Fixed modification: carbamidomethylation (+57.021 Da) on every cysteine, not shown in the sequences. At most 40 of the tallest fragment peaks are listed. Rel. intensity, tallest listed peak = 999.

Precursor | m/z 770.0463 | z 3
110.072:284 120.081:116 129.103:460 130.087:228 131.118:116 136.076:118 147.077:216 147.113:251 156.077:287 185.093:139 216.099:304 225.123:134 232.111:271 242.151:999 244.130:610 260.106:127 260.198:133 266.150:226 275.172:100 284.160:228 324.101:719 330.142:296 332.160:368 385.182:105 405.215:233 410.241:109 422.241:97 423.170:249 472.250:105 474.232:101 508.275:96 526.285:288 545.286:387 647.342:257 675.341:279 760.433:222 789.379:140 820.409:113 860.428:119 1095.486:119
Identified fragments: 147.113 y1+ +K; 275.172 y2+ +Q; 675.341 y7+; 789.379 y8+ +N; 860.428 y9+ +A; 647.342 b7+; 760.433 b8+ +L; 545.286 b12++; 129.103 y1-H2O+; 130.087 y1-NH3+; 244.130 y5-NH3++; 120.081 b3-H2O++; 422.241 b9-H2O++; 216.099 GAS internal; 330.142 TGNG internal
Sequence: KGAFTAALTGNGASSNANGNSAAQK
Probability correct: 90%
Could also be: nothing close
Monoisotopic mass: 2307.1203 Da
Explained intensity: 40%
Bonds covered: 8 of 24
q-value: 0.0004
Protein: Mitochondrial genome maintenance protein MGM101 (NCU05517, Q7S6S2)
Position in protein: 137-161
Neutral mass: 2307.117 Da
Order taken from the database: K1-A7, T9-G12, A13-N16, G19-A23

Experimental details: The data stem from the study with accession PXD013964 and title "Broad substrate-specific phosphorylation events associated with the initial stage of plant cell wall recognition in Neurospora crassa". Sample: Neurospora crassa. Sample details: strain: FGSC 2489; genotype: wild type; medium: Vogel's salts, pre-grown on 2% sucrose; treatment: cellobiose; dose: 0.5%; time: 2 minute. enzyme=trypsin. The experiment used Q Exactive as its mass spectrometer.